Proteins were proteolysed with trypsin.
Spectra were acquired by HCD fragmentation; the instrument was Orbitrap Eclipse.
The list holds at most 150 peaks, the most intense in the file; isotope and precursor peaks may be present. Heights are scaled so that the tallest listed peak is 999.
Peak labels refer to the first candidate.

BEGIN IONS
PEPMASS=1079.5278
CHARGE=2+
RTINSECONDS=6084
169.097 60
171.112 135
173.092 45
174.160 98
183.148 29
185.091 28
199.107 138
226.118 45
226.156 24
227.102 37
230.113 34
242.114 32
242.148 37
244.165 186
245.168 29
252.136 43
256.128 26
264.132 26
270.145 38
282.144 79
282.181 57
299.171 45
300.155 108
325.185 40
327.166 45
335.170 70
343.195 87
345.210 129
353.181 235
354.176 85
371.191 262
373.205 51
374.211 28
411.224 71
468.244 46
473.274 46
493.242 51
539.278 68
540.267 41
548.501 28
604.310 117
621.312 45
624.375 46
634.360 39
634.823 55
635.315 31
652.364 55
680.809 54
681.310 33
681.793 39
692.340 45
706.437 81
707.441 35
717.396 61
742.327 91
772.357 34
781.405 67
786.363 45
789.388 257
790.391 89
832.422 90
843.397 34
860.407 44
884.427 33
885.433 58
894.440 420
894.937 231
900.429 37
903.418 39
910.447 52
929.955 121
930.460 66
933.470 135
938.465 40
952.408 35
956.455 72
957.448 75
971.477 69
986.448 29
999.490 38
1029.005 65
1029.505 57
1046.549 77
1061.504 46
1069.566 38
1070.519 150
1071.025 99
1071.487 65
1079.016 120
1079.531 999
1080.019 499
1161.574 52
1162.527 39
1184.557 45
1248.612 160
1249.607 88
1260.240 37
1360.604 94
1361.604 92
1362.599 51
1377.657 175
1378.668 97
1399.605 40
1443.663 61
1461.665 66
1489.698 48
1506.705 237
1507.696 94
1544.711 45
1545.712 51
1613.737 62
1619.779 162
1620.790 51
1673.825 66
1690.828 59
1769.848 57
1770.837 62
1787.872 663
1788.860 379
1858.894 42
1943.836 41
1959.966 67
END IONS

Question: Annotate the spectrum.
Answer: [(244.17, "y2+"), (345.21, "y3+"), (473.27, "y4+"), (604.31, "y5+"), (717.40, "y6+"), (832.42, "y7+"), (933.47, "y8+"), (1046.55, "y9+"), (1161.57, "y10+"), (1248.61, "y11+"), (1377.66, "y12+"), (1506.71, "y13+"), (1619.78, "y14+"), (1690.83, "y15+"), (1787.87, "y16+"), (894.44, "y16++"), (1858.89, "y17+"), (929.96, "y17++"), (1959.97, "y18+"), (1029.01, "y19++"), (199.11, "b2+"), (300.16, "b3+"), (371.19, "b4+"), (468.24, "b5+"), (539.28, "b6+"), (652.36, "b7+"), (781.41, "b8+"), (910.45, "b9+"), (226.16, "y2-H2O+"), (680.81, "y12-NH3++"), (1769.85, "y16-H2O+"), (885.43, "y16-H2O++"), (971.48, "y18-H2O++"), (282.14, "b3-H2O+"), (353.18, "b4-H2O+"), (634.36, "b7-H2O+"), (171.11, "a2+"), (343.20, "a4+"), (1070.52, "precursor-H2O++"), (1079.53, "precursor++"), (169.10, "int. AP"), (173.09, "int. TA"), (230.11, "int. QT"), (252.14, "int. PTA-H2O"), (270.15, "int. PTA"), (282.18, "int. PAL"), (327.17, "int. QTP"), (411.22, "int. PALE"), (540.27, "int. PALEE"), (245.17, "y2+ iso1"), (681.31, "y12-NH3++ iso1"), (894.94, "y16++ iso1"), (930.46, "y17++ iso1"), (1029.51, "y19++ iso1"), (1071.03, "precursor-H2O++ iso1"), (1249.61, "y11+ iso1"), (1378.67, "y12+ iso1"), (1507.70, "y13+ iso1"), (1620.79, "y14+ iso1"), (1770.84, "y16-H2O+ iso1"), (1788.86, "y16+ iso1")]

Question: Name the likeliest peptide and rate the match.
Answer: TPTAPALEESDITDIMQTPK
Match probability: 99%

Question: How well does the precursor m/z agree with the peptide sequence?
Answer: The mass error is -4.7 ppm, as the calculated m/z is 1079.5328.

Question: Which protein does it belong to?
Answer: Proliferation marker protein Ki-67 isoform X4 (Mki67, A0A9J7JL39), residues 2261 to 2280; it is shared, with other genes numbering 2.

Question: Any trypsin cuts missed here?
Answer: No missed sites.